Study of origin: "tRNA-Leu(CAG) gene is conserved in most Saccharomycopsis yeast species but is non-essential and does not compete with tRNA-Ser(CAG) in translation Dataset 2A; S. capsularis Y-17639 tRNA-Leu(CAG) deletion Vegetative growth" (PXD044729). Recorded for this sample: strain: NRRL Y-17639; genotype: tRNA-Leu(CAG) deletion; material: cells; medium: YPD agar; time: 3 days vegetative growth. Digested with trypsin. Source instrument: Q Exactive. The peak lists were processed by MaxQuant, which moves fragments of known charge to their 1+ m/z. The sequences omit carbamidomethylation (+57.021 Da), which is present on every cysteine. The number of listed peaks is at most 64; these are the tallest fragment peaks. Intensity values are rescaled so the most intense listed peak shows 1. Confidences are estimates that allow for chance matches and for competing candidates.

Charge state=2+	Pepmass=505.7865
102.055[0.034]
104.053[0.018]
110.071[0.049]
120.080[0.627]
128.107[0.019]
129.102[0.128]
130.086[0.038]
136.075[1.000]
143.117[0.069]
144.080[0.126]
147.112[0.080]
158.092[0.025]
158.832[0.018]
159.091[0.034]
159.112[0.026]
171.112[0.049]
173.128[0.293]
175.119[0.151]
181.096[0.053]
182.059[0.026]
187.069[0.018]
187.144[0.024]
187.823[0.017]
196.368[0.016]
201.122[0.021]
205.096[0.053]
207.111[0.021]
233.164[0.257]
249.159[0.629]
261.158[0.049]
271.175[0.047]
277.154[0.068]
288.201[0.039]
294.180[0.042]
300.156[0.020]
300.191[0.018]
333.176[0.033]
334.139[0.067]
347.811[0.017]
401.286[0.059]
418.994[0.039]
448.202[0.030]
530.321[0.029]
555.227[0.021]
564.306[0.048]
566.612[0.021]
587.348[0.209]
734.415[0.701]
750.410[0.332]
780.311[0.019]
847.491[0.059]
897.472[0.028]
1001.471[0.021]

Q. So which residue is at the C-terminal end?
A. It is arginine (R).

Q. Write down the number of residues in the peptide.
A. 8 residues.

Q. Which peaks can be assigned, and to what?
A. 175.119 y1, 288.201 y2, 401.286 y3, 530.321 y4, 587.348 y5, 294.180 y5++, 734.415 y6, 847.491 y7, 277.154 b2, 158.092 y1-NH3, 271.175 y2-NH3, 249.159 a2, 187.069 internal GE, 205.096 internal FG, 233.164 internal IF-CO, 261.158 internal IF, 300.156 internal GEI, 334.139 internal FGE, 102.055 Imm-E, 120.080 Imm-F, 136.075 Imm-Y

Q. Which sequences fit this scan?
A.
1) YIFGEILR 99%